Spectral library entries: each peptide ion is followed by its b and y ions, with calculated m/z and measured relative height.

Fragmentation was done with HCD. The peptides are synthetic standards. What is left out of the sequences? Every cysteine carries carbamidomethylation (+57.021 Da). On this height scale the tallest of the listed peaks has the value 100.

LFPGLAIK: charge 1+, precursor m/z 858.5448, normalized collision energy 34
598.392 : 100 <y6>
599.355 : 19 <b6>
331.234 : 17 <y3>
745.461 : 8 <y7>
260.197 : 6 <y2>
147.113 : 5 <y1>
444.318 : 5 <y4>
528.318 : 5 <b5>
712.439 : 5 <b7>
261.160 : 4 <b2>
415.234 : 4 <b4>
501.340 : 3 <y5>

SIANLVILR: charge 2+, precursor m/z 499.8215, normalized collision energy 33
798.520 : 100 <y7>
500.355 : 46 <y4>
727.482 : 34 <y6>
201.123 : 31 <b2>
401.287 : 21 <y3>
613.440 : 20 <y5>
175.119 : 16 <y1>
288.203 : 7 <y2>
272.160 : 5 <b3>
499.287 : 5 <b5>
386.203 : 3 <b4>

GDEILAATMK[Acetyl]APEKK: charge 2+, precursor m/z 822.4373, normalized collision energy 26
1116.608 : 100 <y10>
1045.571 : 85 <y9>
974.534 : 53 <y8>
302.098 : 50 <b3>
415.182 : 49 <b4>
1229.692 : 49 <y11>
501.303 : 39 <y4>
615.350 : 27 <y11 2+>
572.340 : 23 <y5>
528.266 : 22 <b5>
873.486 : 22 <y7>
599.304 : 21 <b6>
742.446 : 19 <y6>
147.113 : 13 <y1>
173.056 : 12 <b2>
670.341 : 12 <b7>
671.892 : 12 <y12 2+>
736.413 : 12 <y13 2+>
558.808 : 10 <y10 2+>
1143.571 : 10 <b11>
275.208 : 9 <y2>
771.388 : 5 <b8>
1072.534 : 4 <b10>